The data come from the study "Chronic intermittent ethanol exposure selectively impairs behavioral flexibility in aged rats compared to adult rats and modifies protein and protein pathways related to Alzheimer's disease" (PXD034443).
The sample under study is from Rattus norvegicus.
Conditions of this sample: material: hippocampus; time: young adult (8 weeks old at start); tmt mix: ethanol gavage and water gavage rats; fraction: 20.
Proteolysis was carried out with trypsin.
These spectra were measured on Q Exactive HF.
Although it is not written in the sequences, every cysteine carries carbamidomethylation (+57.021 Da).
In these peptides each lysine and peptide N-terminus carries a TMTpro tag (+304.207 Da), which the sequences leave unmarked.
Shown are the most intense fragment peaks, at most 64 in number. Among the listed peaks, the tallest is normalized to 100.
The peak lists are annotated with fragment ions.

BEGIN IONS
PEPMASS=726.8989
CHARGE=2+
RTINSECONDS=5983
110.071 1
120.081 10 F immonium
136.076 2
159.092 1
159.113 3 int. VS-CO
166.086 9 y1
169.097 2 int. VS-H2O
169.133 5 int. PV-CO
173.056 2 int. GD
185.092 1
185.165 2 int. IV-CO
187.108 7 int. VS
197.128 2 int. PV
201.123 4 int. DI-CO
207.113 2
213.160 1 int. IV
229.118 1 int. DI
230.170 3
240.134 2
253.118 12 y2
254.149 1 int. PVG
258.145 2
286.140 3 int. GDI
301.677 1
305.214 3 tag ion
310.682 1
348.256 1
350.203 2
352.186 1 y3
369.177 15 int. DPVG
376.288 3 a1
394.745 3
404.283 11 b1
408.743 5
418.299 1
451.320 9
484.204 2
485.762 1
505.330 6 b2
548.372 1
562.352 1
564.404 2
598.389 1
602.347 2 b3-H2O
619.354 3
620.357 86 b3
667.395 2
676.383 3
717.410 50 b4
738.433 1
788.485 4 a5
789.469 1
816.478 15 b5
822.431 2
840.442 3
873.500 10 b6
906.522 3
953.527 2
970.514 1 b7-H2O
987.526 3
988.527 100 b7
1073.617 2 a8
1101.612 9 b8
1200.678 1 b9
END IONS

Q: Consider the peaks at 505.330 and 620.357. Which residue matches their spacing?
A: Observed 115.027, residue mass 115.027, matched to aspartate (D).

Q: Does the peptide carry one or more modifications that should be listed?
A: No modification to report.

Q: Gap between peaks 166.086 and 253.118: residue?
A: A gap of 87.032 fits serine (S), residue mass 87.032.

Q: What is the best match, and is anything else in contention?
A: VTDPVGDIVSF
Est. probability: 99%

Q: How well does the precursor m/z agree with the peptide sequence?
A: Since the calculated m/z is 726.8989, the error works out to 0.0 ppm.

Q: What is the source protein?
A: FAS-associated factor 2 (Faf2, Q5BK32), residues 30 to 40 (not unique: other genes encoding it, 1).

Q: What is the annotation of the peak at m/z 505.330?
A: m/z 505.330 is identified as b2, representing the first 2 residues (VT), charge 1+.